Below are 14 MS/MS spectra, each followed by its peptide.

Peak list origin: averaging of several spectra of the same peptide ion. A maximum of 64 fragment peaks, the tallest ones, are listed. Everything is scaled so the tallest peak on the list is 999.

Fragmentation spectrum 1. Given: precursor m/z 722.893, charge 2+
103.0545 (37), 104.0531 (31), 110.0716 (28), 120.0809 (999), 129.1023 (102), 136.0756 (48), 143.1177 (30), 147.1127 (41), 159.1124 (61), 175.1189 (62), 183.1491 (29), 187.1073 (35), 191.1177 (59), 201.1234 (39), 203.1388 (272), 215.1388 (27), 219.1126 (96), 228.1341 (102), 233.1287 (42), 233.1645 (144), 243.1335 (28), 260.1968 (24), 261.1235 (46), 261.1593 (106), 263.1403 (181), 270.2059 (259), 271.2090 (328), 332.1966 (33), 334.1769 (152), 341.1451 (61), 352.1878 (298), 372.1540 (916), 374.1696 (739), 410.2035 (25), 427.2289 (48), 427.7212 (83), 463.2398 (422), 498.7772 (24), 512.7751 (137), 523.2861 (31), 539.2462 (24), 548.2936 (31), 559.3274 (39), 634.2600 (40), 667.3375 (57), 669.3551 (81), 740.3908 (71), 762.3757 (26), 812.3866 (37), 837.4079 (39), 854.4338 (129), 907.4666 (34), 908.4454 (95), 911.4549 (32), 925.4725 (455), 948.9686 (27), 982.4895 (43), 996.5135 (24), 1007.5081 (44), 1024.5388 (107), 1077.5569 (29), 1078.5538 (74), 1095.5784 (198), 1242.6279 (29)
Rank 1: LGGAQEIANAVAFLA (prob. 99%)
Formula: C65H105N17O20; Cleavages seen: 9 of 14
Assigned peaks:
ion	m/z
imm. F	120.08
a2	143.12
y2	203.14
b3	228.13
y3-H2O	332.20
b5-NH3	410.20
b5	427.23
b6-NH3	539.25
b7	669.36
b8	740.39
b9-NH3	837.41
b9	854.43
b10-H2O	907.47
b10-NH3	908.45
b10	925.47
b11-NH3	1007.51
b11	1024.54
b12-H2O	1077.56
b12-NH3	1078.55
b12	1095.58

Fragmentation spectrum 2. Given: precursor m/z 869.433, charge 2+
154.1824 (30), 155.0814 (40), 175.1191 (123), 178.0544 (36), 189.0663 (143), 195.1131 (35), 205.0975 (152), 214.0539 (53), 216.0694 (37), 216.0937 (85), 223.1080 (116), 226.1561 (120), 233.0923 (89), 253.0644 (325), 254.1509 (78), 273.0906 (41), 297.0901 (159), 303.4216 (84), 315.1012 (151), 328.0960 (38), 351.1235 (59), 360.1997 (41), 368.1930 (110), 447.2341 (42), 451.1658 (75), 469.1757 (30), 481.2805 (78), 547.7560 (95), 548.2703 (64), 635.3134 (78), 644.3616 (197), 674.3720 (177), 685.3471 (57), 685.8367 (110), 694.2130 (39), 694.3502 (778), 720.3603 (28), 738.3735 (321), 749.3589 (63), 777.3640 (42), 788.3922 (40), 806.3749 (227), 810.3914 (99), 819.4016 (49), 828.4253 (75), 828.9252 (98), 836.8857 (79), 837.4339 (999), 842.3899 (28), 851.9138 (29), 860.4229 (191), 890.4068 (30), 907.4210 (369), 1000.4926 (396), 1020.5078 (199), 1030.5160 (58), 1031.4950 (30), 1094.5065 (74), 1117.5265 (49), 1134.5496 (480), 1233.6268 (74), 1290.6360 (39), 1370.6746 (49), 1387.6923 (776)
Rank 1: KLSISDGSPDPYM(ox)RR (prob. 90%)
Formula: C73H120N22O25S; Cleavages seen: 3 of 14
Assigned peaks:
ion	m/z
y1	175.12
y9²⁺	547.76
b6	644.36
y5-CH4SO	674.37
y5	738.37
p-CH4SO²⁺	837.43
p-H2O²⁺	860.42
b10	1000.49
y9-CH4SO	1030.52
y9	1094.51

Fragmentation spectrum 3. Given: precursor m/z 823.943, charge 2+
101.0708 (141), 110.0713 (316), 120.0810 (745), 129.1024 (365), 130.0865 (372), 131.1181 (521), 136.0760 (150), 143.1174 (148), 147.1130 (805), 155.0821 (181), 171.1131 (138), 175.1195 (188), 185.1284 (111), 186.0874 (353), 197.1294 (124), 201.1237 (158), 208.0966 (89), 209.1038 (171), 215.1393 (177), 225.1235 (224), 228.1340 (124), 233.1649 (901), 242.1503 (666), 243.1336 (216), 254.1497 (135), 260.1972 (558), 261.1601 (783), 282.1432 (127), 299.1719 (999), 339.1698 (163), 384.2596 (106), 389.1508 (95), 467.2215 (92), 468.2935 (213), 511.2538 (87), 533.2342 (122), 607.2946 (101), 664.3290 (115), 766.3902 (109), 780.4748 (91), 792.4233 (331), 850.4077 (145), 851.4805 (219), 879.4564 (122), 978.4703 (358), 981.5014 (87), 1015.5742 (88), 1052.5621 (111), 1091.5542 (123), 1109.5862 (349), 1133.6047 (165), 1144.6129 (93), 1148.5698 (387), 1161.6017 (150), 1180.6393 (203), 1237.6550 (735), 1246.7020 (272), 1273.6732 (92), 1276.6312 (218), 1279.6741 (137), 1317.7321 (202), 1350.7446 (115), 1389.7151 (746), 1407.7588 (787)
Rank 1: LFLEESF(deam)AAGLHALK (prob. 99%)
Formula: C78H119N17O22; Cleavages seen: 5 of 14
Assigned peaks:
ion	m/z
imm. H	110.07
imm. F	120.08
y1-H2O	129.10
y1-NH3	130.09
y1	147.11
a2	233.16
int(AGL)	242.15
y2	260.20
b2	261.16
y4	468.29
y8	780.47

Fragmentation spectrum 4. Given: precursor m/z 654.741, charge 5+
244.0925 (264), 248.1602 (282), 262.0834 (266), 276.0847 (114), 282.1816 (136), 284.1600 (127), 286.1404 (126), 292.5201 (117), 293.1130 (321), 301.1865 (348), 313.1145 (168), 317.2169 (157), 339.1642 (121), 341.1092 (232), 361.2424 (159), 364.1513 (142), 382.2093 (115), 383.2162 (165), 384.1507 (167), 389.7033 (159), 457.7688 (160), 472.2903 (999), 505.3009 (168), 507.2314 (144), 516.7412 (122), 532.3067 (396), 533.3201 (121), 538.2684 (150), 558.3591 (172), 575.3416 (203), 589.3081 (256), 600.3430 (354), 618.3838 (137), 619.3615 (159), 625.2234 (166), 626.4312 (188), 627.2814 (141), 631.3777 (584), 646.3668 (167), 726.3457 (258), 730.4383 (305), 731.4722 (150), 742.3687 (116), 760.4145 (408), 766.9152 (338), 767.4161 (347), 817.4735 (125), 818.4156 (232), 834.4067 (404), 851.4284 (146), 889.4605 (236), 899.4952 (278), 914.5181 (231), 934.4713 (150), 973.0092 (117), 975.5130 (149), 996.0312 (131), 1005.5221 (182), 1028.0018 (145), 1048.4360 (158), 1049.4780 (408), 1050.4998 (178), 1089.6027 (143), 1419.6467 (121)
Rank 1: KGTHNPNFVRKPDAALVDFLC(cam)ENADVITK (prob. 90%)
Formula: C144H229N41O44S; Cleavages seen: 8 of 28
Assigned peaks:
ion	m/z
y2	248.16
y3	361.24
y9-NH3²⁺	516.74
b5	538.27
y5	575.34
y6	646.37
y7	760.41
y8	889.46
b17-H2O²⁺	914.52
y9	1049.48

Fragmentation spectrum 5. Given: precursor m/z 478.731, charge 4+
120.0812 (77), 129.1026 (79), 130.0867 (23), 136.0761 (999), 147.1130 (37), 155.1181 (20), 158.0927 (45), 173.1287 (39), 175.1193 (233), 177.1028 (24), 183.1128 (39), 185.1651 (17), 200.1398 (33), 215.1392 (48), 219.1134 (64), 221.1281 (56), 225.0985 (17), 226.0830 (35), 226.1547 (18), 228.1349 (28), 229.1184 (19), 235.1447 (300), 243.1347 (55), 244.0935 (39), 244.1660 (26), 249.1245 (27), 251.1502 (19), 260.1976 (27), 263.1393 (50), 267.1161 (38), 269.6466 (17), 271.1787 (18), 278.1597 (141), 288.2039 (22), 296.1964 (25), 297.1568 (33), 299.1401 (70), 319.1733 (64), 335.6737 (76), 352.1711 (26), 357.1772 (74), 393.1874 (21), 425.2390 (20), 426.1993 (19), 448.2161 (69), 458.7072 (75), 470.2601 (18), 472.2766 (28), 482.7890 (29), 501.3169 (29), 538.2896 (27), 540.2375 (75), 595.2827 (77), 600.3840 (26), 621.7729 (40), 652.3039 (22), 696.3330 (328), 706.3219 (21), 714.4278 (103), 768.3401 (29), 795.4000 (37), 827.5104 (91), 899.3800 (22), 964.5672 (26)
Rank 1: LENLSIYYMDDSHRR (prob. 99%)
Formula: C82H126N24O27S; Cleavages seen: 10 of 14
Assigned peaks:
ion	m/z
imm. Y	136.08
y1-NH3	158.09
y1	175.12
int(NL-CO)	200.14
a2	215.14
int(SH)	225.10
int(EN-H2O)	226.08
int(NL)	228.13
b2	243.13
int(EN)	244.09
y4-NH3²⁺	269.65
y4²⁺	278.16
y5²⁺	335.67
b3	357.18
y6²⁺	393.19
y7²⁺	458.71
b4	470.26
y4-NH3	538.29
y8²⁺	540.24
y9²⁺	621.77
y6-NH3	768.34
y7-NH3	899.38

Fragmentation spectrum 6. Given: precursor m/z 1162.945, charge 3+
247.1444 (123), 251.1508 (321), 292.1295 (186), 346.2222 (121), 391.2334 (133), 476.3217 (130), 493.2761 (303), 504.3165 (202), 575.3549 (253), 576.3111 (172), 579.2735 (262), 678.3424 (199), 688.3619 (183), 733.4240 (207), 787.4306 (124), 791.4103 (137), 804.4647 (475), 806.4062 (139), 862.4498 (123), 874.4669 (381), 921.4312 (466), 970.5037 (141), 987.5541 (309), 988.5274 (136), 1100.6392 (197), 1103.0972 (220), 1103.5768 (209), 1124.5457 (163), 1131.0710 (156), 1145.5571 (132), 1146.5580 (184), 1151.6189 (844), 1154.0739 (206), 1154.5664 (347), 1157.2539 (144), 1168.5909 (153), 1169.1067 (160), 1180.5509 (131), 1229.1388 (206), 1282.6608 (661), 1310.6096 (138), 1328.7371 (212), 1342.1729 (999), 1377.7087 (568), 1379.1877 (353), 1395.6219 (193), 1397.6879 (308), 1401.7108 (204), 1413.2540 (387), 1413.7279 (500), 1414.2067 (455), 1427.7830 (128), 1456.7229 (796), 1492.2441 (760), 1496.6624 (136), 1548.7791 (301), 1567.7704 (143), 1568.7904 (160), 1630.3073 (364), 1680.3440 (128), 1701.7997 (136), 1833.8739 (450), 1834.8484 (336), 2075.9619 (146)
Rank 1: KVYLASAAPEIRFPNVYGIDMPSATELIAHGR (prob. 90%)
Formula: C158H248N42O45S; Cleavages seen: 12 of 31
Assigned peaks:
ion	m/z
b3	391.23
a4	476.32
b4	504.32
b5	575.35
y11²⁺	576.31
b7	733.42
b8-NH3	787.43
b8	804.46
b20²⁺	1103.10
y11	1151.62
p-NH3³⁺	1157.25
b21²⁺	1168.59
b21²⁺ 13C	1169.11
y22²⁺	1229.14
y12	1282.66
y24²⁺	1342.17
y25²⁺	1377.71
y13	1397.69
y26²⁺	1413.25
y27²⁺	1456.72
y28²⁺	1492.24
y29²⁺	1548.78
y15	1567.77
y15 13C	1568.79
y30²⁺	1630.31

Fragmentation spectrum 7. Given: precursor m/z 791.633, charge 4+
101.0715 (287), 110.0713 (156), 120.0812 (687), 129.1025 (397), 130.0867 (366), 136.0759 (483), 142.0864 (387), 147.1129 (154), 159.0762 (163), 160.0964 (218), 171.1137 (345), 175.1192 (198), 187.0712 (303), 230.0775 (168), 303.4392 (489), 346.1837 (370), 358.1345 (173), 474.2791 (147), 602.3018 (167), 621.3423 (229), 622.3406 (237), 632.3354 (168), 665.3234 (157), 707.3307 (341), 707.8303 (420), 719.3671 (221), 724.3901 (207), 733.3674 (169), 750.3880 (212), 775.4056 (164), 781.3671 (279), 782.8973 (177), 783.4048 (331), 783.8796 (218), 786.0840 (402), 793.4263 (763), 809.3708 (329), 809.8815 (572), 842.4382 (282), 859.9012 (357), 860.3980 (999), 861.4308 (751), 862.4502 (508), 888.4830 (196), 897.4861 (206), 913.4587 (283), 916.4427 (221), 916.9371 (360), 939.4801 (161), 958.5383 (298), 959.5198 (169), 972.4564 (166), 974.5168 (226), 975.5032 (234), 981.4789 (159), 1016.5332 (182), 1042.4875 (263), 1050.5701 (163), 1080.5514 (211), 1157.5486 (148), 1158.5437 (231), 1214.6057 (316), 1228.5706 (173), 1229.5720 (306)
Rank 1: LGFKGETQIN(deam)DQLTGFGQWEYEFKGNR (prob. 95%)
Formula: C143H207N37O45; Cleavages seen: 17 of 26
Assigned peaks:
ion	m/z
imm. Q	101.07
imm. F	120.08
imm. Y	136.08
b2	171.11
y1	175.12
y3	346.18
y4	474.28
y5	621.34
b6	632.34
y11²⁺	707.33
y11²⁺ 13C	707.83
b7	733.37
y6	750.39
y13²⁺	809.37
y13²⁺ 13C	809.88
y14²⁺	859.90
b8	861.43
y7	913.46
y15²⁺	916.44
y15²⁺ 13C	916.94
b9	974.52
y8	1042.49
y9	1228.57

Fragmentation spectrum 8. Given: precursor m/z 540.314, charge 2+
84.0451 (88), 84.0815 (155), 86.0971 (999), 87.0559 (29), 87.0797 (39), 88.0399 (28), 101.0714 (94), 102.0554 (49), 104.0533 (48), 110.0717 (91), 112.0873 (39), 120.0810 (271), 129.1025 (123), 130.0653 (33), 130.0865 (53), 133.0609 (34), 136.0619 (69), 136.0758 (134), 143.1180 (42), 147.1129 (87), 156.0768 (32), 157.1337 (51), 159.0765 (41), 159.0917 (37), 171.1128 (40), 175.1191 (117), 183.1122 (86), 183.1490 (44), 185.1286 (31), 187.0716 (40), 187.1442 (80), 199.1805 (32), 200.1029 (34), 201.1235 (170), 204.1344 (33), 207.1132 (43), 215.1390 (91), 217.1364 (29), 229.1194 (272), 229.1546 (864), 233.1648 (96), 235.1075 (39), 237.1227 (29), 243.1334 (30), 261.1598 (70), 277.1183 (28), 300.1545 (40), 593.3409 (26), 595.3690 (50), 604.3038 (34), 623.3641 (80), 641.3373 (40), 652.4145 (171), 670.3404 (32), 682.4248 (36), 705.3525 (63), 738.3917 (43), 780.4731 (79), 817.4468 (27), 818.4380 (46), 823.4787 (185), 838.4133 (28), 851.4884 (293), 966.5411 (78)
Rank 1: LDAQGRPIPL (prob. 99%)
Formula: C48H82N14O14; Cleavages seen: 7 of 9
Assigned peaks:
ion	m/z
imm. Q-NH3	84.05
imm. L/I	86.10
imm. D	88.04
imm. Q	101.07
imm. R-NH3	112.09
int(DA-CO)	159.08
int(DA)	187.07
int(AQ)	200.10
a2	201.12
b2	229.12
y2	229.15
b3	300.15
b6	641.34
y6	652.41
b7	738.39
y7	780.47
a8	823.48
b8	851.49
y9	966.54

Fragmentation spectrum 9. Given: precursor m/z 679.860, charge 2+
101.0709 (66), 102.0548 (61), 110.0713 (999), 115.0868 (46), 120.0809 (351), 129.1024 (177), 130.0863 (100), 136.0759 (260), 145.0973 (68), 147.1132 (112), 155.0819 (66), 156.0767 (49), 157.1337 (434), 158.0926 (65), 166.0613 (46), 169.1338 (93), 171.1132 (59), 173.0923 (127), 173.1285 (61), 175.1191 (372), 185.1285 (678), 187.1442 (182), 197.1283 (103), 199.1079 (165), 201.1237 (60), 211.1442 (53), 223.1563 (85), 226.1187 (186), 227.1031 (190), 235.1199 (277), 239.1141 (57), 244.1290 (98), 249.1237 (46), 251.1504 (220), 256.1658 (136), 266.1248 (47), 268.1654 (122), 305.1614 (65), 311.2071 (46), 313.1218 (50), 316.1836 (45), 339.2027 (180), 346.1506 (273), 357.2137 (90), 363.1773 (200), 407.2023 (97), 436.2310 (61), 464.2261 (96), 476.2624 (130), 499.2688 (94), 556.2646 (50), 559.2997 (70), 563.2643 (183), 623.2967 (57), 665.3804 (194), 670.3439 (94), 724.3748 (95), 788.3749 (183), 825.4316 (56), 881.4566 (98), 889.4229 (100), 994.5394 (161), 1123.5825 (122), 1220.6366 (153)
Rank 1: LAATITPQHLM(ox)F (prob. 99%)
Formula: C62H99N15O17S; Cleavages seen: 7 of 11
Assigned peaks:
ion	m/z
imm. Q	101.07
imm. H	110.07
imm. F	120.08
a2	157.13
b2	185.13
int(AAT-H2O)	226.12
int(AAT)	244.13
y2-CH4SO	249.12
b3	256.17
y2	313.12
int(TIT)	316.18
b4-H2O	339.20
b4	357.21
int(PQH)	363.18
int(TPQH)	464.23
int(PQHL)	476.26
y4-CH4SO	499.27
y4	563.26
int(PQHLM(ox))	623.30
y6-CH4SO	724.37
y6	788.37
y7-CH4SO	825.43
y7	889.42

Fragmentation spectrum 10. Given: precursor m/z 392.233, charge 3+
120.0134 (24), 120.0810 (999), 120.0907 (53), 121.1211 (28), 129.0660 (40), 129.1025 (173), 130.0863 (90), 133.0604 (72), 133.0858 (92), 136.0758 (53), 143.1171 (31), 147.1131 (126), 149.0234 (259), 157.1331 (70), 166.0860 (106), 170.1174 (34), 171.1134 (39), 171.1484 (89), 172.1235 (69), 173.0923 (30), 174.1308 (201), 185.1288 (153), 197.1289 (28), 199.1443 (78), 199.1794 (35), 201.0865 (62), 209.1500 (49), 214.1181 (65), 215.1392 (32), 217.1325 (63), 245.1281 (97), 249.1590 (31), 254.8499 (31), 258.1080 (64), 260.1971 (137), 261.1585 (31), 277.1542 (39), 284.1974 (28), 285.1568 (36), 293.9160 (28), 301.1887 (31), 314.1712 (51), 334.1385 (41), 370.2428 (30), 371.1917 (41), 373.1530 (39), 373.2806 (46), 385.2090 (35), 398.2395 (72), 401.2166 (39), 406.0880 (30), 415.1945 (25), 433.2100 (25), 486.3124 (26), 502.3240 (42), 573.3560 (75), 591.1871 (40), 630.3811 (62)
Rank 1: LAVNFGAEILK (prob. 99%)
Formula: C55H91N13O15; Cleavages seen: 9 of 10
Assigned peaks:
ion	m/z
imm. F	120.08
int(GA)	129.07
y1-H2O	129.10
y1-NH3	130.09
int(AV-CO)	143.12
y1	147.11
a2	157.13
int(AV)	171.11
int(AE-CO)	173.09
b2	185.13
int(AE)	201.09
int(VN)	214.12
int(GAE)	258.11
y2	260.20
b3	284.20
int(AVN)	285.16
int(AEI)	314.17
a4	370.24
int(GAEI)	371.19
y3	373.28
b4	398.24
y4	502.32
y5	573.36
y6	630.38

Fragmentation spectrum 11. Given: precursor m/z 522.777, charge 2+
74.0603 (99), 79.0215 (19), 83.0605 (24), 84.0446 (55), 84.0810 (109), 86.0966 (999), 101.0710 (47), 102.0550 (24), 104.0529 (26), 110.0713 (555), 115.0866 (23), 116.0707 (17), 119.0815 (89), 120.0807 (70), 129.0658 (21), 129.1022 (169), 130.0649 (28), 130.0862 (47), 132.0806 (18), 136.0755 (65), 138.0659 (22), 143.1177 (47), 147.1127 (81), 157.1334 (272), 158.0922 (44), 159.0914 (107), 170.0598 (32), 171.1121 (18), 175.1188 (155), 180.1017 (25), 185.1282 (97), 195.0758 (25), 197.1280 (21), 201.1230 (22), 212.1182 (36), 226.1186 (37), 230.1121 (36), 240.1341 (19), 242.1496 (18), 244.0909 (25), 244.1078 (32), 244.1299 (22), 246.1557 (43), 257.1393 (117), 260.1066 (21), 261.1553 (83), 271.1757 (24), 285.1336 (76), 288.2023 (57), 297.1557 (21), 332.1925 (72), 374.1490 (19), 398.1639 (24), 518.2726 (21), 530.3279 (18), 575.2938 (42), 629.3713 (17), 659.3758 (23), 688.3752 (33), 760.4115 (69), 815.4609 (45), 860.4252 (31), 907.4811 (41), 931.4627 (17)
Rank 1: LAGDLGWANK (prob. 99%)
Formula: C47H73N13O14; Cleavages seen: 9 of 9
Assigned peaks:
ion	m/z
imm. K-NH3	84.08
imm. L/I	86.10
int(AG-CO)	101.07
int(AG)	129.07
y1-H2O	129.10
y1-NH3	130.09
int(LG-CO)	143.12
y1	147.11
a2	157.13
imm. W	159.09
int(LG)	171.11
b2	185.13
b3	242.15
int(AGD)	244.09
int(GW)	244.11
y2-NH3	244.13
y2	261.16
y3	332.19
y4	518.27
y5	575.29
y6	688.38
y8	860.43
y9	931.46

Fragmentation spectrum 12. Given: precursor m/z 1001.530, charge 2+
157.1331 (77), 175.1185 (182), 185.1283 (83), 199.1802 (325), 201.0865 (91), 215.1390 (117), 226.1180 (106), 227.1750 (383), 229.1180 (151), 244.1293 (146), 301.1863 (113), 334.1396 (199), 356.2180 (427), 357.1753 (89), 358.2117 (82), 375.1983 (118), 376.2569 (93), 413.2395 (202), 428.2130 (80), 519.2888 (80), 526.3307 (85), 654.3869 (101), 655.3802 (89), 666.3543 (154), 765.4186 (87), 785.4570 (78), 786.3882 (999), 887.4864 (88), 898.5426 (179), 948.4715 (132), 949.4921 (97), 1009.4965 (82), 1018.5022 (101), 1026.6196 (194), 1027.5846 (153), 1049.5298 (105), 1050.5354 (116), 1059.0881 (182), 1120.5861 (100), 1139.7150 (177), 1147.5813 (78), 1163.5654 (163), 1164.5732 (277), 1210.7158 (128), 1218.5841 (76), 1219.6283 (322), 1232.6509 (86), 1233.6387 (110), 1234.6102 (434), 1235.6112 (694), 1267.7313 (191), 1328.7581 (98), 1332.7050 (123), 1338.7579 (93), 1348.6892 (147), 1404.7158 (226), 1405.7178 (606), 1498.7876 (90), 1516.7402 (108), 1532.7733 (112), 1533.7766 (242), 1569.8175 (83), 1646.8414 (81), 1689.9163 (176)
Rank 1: LLELQGIAN(deam)TTLEMVAER (prob. 99%)
Formula: C86H148N22O30S; Cleavages seen: 11 of 17
Assigned peaks:
ion	m/z
y1	175.12
a2	199.18
b2	227.18
b3	356.22
y3-H2O	357.18
y3	375.20
int(ELQG)	428.21
b6	654.39
y12-NH3²⁺	666.35
y8	948.47
y9	1049.53
y9 13C	1050.54
y10	1164.57
y11-NH3	1218.58
y11	1235.61
y12	1348.69
y13	1405.72
y14-NH3	1516.74
y14	1533.78
y15	1646.84

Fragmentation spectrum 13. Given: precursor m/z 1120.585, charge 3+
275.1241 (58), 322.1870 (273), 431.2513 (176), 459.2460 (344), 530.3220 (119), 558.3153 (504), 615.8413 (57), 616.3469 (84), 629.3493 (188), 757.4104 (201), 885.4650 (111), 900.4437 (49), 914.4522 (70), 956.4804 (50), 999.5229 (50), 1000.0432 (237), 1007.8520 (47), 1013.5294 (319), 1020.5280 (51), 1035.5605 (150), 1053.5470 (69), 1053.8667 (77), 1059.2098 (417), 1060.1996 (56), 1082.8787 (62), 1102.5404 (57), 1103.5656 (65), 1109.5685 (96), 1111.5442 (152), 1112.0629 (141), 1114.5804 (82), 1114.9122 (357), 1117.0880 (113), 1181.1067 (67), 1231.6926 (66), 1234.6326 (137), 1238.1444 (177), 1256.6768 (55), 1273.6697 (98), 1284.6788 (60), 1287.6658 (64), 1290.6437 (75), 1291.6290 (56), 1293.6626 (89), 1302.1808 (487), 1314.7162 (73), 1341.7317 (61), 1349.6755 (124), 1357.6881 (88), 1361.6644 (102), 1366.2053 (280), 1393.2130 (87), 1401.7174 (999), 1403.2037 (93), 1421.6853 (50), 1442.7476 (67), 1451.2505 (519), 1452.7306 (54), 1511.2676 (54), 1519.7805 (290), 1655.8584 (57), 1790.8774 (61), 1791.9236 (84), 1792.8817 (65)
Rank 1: LAHHVAQGANQYAPMTGVQALREAIAQKTER (prob. 90%)
Formula: C144H235N47O44S; Cleavages seen: 13 of 30
Assigned peaks:
ion	m/z
int(HH)	275.12
b3	322.19
a4	431.25
b4	459.25
a5	530.32
b5	558.32
b6	629.35
b7	757.41
b9	885.47
b10	999.52
y18²⁺	1000.04
y28³⁺	1013.53
y19²⁺	1035.56
y29³⁺	1059.21
y30³⁺	1082.88
b11-H2O	1109.57
p-H2O³⁺	1114.58
p-NH3³⁺	1114.91
y20²⁺	1117.09
y21²⁺	1181.11
y22²⁺	1238.14
y23²⁺	1273.67
b12	1290.64
b12 13C	1291.63
y24-NH3²⁺	1293.66
y24²⁺	1302.18
y25-NH3²⁺	1357.69
b13	1361.66
y25²⁺	1366.21
y26-NH3²⁺	1393.21
y26²⁺	1401.72
y27-NH3²⁺	1442.75
y27²⁺	1451.25
y28-NH3²⁺	1511.27
y28²⁺	1519.78

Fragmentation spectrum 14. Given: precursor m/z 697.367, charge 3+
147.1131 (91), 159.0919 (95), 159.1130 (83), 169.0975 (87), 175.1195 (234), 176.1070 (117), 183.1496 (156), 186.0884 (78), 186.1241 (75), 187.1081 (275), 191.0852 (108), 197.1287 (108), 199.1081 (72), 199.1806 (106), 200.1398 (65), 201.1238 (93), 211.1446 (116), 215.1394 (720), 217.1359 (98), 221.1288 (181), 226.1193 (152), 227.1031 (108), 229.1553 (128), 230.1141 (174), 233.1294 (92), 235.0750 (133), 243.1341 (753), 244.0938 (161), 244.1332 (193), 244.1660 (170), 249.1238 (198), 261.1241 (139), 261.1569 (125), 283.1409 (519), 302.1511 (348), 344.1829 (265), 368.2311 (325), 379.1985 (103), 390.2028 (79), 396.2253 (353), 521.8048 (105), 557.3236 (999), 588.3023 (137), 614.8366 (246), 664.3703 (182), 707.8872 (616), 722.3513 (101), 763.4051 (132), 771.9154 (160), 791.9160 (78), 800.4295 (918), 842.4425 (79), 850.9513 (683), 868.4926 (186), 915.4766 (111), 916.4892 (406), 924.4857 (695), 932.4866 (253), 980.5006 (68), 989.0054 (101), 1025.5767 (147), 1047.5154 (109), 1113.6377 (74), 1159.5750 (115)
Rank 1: LEFTGQSVDAPLLSETARR (prob. 99%)
Formula: C90H148N26O31; Cleavages seen: 11 of 18
Assigned peaks:
ion	m/z
int(SV-CO)	159.11
int(AP)	169.10
y1	175.12
int(PL-CO)	183.15
int(GQ)	186.09
int(SV)	187.11
int(LS)	201.12
int(PL)	211.14
a2	215.14
int(FT-CO)	221.13
b2	243.13
b2 13C	244.13
int(FT)	249.12
b3	390.20
y9²⁺	521.80
y10²⁺	557.32
y11²⁺	614.84
y12²⁺	664.37
y13²⁺	707.89
y14-NH3²⁺	763.41
y14²⁺	771.92
y15-NH3²⁺	791.92
y15²⁺	800.43
y16-NH3²⁺	842.44
y16²⁺	850.95
y17-H2O²⁺	915.48
y17²⁺	924.49
y18-NH3²⁺	980.50
y18²⁺	989.01
y9-NH3	1025.58
y10	1113.64

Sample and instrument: The sample was prepared from Escherichia coli. Frag. method: HCD.